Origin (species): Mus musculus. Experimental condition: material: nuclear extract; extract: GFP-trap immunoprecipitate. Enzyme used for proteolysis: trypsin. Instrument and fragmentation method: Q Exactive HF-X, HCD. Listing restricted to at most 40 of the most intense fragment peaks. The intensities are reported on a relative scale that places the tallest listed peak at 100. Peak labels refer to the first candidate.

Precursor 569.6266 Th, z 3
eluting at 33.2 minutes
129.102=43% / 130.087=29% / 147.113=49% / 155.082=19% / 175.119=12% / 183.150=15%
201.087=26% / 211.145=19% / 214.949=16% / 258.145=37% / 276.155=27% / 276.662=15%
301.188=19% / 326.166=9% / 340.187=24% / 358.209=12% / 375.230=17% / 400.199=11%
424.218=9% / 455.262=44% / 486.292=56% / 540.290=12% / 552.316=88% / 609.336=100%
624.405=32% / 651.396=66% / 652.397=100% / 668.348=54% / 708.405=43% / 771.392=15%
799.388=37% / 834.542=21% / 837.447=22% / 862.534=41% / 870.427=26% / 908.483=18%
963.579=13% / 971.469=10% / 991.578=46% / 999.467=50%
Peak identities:
609.336: y7
552.316: y6
668.348: b7
999.467: b10
147.113: y1
455.262: y5
708.405: y8
129.102: y1-18
799.388: b8
130.087: y1-17
870.427: b9
201.087: int AE
837.447: y9
301.188: y3
155.082: int GP
908.483: y10
771.392: a8
276.662: y6^2
540.290: b5
358.209: y4
400.199: b8^2
971.469: a10
326.166: b7-17^2
Putative IDs: {"TRGPQAGMAEVGPPGPGK": 0.99}
Mods: none
Precursor error: +0.6 ppm
Share of listed intensity explained: 58%
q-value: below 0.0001
From protein: Zinc finger protein 646 (Zfp646, Q6NV66)
Protein positions: 1586-1603
Taxon: Mus musculus
Neutral mass: 1705.858 Da
Order taken from the database: T1-Q5, A6-G7, P16-G17